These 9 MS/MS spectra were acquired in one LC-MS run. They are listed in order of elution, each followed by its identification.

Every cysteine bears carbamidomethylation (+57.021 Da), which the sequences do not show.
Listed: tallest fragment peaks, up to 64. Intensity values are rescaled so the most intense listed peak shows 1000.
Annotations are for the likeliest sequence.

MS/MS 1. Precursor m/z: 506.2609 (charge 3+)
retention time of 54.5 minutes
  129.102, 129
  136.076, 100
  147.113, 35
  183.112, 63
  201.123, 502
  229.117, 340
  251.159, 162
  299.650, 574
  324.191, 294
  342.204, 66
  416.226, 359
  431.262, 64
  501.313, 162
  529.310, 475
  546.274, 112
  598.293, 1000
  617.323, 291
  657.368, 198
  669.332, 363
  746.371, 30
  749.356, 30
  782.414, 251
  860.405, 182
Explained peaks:
  147.11 y1 +K
  431.26 y4 +NGL
  617.32 y6 +AD
  746.37 y7 +E
  860.41 y8 +N
  416.23 b4
  529.31 b5 +I
  657.37 b6 +Q
  129.10 y1-H2O
  501.31 a5
Sequence: TRASIQNEADNGLK [99%]
Chemical formula: C61H105N21O24
Calculated monoisotopic mass: 1515.7641 Da
Protein: Peptidyl-prolyl cis-trans isomerase (ppiB, Q88IU6)
Residues: 66-79

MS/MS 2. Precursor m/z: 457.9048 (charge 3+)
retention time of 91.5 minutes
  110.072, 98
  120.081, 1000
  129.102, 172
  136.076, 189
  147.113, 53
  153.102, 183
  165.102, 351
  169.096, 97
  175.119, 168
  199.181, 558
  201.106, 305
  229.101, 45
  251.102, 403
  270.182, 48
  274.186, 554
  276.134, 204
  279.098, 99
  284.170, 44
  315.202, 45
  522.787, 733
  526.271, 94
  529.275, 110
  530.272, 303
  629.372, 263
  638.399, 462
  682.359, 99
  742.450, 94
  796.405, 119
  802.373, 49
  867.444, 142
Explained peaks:
  175.12 y1 +R
  274.19 y2 +V
  526.27 y4 +HD
  682.36 y6 +GV
  796.41 y7 +N
  867.44 y8 +A
  199.18 a2
  110.07 immonium H
  136.08 immonium Y
Sequence: ILDYANGVHDVR [99%]
Chemical formula: C60H94N18O19
Calculated monoisotopic mass: 1370.6943 Da
Protein: Poly(A) polymerase I (pcnB, Q88DX1)
Residues: 172-183

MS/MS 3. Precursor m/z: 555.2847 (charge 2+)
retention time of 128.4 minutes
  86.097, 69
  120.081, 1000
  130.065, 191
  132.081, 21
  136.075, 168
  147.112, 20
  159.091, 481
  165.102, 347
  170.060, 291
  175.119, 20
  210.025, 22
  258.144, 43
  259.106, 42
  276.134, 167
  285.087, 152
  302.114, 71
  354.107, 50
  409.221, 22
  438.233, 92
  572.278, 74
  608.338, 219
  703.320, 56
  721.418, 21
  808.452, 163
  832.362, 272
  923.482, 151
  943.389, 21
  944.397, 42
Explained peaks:
  147.11 y1 +K
  438.23 y3 +YQ
  608.34 y5 +GL
  721.42 y6 +I
  808.45 y7 +S
  923.48 y8 +D
  302.11 b2 +WD
  258.14 y2-NH3
  86.10 immonium L/I
  136.08 immonium Y
  159.09 immonium W
Sequence: WDSIGLYQK [99%]
Chemical formula: C52H76N12O15
Calculated monoisotopic mass: 1108.5553 Da
Protein: Isoleucine--tRNA ligase (ileS, Q88Q92)
Residues: 32-40

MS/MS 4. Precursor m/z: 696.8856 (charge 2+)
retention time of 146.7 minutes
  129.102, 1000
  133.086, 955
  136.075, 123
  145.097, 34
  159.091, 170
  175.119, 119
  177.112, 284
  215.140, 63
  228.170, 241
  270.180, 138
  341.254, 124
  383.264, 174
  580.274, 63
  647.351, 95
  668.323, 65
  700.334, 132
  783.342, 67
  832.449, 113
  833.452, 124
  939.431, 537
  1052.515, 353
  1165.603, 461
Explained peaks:
  175.12 y1 +R
  668.32 y5
  783.34 y6 +D
  939.43 y8 +GV
  1052.52 y9 +L
  1165.60 y10 +L
  647.35 y11++ +K
  228.17 b2 +VK
  341.25 b3 +L
  270.18 int LGV
  383.26 int LLGV
Sequence: VKLLGVDCFVSR [99%]
Chemical formula: C62H105N17O17S
Calculated monoisotopic mass: 1391.7595 Da
Protein: aminomethyltransferase (gcvT-I, Q88P67)
Residues: 177-188

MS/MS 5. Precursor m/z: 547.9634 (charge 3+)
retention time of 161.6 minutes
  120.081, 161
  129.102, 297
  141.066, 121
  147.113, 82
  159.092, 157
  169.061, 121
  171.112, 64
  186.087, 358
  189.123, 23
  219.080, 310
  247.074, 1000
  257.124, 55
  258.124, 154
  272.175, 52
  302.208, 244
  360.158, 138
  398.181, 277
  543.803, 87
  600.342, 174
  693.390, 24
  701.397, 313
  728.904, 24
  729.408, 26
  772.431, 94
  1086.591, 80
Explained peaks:
  147.11 y1 +K
  701.40 y6
  772.43 y7 +A
  1086.59 y10 +ADK
  543.80 y10++
  600.34 y11++ +I
  728.90 y13++ +AW
  186.09 b2 +AN
  257.12 b3 +A
  129.10 y1-H2O
  169.06 b2-NH3
  159.09 immonium W
  729.41 y13++ isotope
Sequence: ANAWIADKAPWSLAK [99%]
Chemical formula: C77H116N20O20
Calculated monoisotopic mass: 1640.8675 Da
Protein: Methionine--tRNA ligase (metG, Q88NV7)
Residues: 450-464

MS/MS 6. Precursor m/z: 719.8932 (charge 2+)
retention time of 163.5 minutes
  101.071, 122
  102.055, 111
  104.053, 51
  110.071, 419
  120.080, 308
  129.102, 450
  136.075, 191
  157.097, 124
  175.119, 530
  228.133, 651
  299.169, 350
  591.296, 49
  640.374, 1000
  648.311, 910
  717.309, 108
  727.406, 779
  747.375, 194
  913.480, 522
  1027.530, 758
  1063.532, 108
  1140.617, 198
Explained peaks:
  175.12 y1 +R
  640.37 y6
  727.41 y7 +S
  913.48 y8 +W
  1027.53 y9 +N
  1140.62 y10 +L
  157.10 b2 +GV
  228.13 b3 +A
  299.17 b4 +A
  129.10 a2
Sequence: GVAALNWSPGPLTR [99%]
Chemical formula: C65H103N19O18
Calculated monoisotopic mass: 1437.7728 Da
Protein: Aminodeoxychorismate lyase (pabC, Q88LL3)
Residues: 246-259

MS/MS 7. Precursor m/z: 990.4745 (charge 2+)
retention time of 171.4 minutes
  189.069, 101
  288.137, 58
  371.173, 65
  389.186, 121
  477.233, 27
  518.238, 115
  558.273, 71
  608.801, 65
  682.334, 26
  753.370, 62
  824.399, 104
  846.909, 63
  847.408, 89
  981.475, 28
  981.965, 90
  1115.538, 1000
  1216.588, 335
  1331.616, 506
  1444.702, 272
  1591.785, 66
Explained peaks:
  682.33 y5
  753.37 y6 +A
  824.40 y7 +A
  1115.54 y10 +PGH
  558.27 y10++
  1216.59 y11 +T
  608.80 y11++
  1331.62 y12 +D
  1444.70 y13 +L
  1591.79 y14 +F
  846.91 y15++ +T
  189.07 b2 +GM
  288.14 b3 +V
  389.19 b4 +T
  371.17 b4-H2O
  518.24 b5-H2O
  847.41 b8-H2O
  981.48 p-H2O++
  981.97 p-NH3++
  477.23 int TFLD
Sequence: GMVTFLDTPGHAAFTQMR [99%]
Chemical formula: C87H134N24O25S2
Calculated monoisotopic mass: 1978.9393 Da
Protein: Translation initiation factor IF-2 (infB, Q88DV7)
Residues: 395-412

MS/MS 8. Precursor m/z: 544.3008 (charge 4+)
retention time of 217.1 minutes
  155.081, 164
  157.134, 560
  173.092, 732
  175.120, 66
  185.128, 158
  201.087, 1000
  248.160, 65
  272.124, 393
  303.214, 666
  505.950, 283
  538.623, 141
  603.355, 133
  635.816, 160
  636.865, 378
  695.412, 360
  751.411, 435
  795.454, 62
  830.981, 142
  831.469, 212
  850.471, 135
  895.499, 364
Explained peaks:
  175.12 y1 +R
  303.21 y2 +K
  751.41 y6
  850.47 y7 +V
  603.36 y10++ +LNK
  695.41 y12++ +AL
  795.45 y14++ +AE
  830.98 y15++ +A
  895.50 y16++ +E
  201.09 b2 +AE
  272.12 b3 +A
  173.09 a2
  157.13 int AI-CO
  185.13 int AI
Sequence: AEAIEAAEALLNKVGIYDKR [99%]
Chemical formula: C96H160N26O31
Calculated monoisotopic mass: 2173.1743 Da
Protein: Arginine/ornithine transport ATP-binding protein AotP (aotP, Q88R51)
Residues: 128-147

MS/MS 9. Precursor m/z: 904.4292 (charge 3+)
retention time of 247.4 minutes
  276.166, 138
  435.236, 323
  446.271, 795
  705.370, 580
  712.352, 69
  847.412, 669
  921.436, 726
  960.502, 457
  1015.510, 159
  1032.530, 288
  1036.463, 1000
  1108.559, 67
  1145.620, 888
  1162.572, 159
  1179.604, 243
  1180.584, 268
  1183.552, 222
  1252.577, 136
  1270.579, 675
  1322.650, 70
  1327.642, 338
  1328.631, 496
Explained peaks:
  276.17 y2 +TR
  446.27 y4 +GI
  705.37 y6 +CV
  921.44 y8 +SE
  1036.46 y9 +D
  1183.55 y10 +F
  1270.58 y11 +S
  1032.53 b9
  1179.60 b10 +F
  1252.58 y11-H2O
  1015.51 b9-NH3
  1162.57 b10-NH3
  712.35 b12-H2O++
Sequence: QLMIRDFGAFFDSFDSECVGITR [90%]
Chemical formula: C120H179N31O37S2
Calculated monoisotopic mass: 2710.2520 Da
Protein: Uncharacterized protein (PP_5495, A0A140FW50)
Residues: 111-133

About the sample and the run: The sample under study is from Pseudomonas putida KT2440. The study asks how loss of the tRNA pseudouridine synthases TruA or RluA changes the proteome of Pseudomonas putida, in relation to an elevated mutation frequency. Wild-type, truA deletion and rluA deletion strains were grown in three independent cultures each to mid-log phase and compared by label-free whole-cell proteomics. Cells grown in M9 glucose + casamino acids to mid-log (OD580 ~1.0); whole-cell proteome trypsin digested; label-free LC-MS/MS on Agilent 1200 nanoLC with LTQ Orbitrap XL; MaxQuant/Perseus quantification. Conditions of this sample: strain: PaW85 (KT2440 isogenic); material: whole cells; genotype: rluA deletion; medium: M9 glucose + casamino acids; time: mid-log phase. Protease: trypsin. Run on LTQ Orbitrap XL.